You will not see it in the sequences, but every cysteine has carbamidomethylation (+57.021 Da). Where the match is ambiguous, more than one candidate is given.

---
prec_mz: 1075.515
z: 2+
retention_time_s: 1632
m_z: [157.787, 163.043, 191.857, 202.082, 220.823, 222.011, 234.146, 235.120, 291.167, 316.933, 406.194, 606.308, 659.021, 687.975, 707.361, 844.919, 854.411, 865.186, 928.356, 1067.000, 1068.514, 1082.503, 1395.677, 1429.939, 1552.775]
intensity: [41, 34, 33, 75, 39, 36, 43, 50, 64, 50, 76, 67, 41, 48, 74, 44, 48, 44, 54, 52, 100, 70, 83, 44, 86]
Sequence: SNYPHGVVNNPTYTSLN[Deamidated]GSK
Assignment confidence: high
Mods: deamidation on N17
Elemental formula: C93H140N26O33
Explained intensity: 61%
Cleavages seen: 10 of 19
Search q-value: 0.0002
Observed mass: 2149.015 Da
Residues whose order the peaks leave open: S1-N2, Y3-P4, H5-V7, P11-Y13, S15-L16, S19-K20
What each peak is:
  234.146 y2
  291.167 y3
  406.194 y4
  606.308 y6
  707.361 y7
  1068.514 y10
  1395.677 y13
  844.919 y16²⁺
  202.082 b2
  854.411 b8
  1082.503 b10
  1067.000 prec-NH3²⁺
  235.120 int. PH

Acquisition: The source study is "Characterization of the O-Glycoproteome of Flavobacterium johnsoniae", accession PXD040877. The sample was prepared from Flavobacterium johnsoniae UW101. Sample details: strain: UW101; extract: SDS-PAGE gel bands, trypsin digest. Protease used: trypsin. Measurements were performed with Orbitrap Fusion Lumos as the instrument.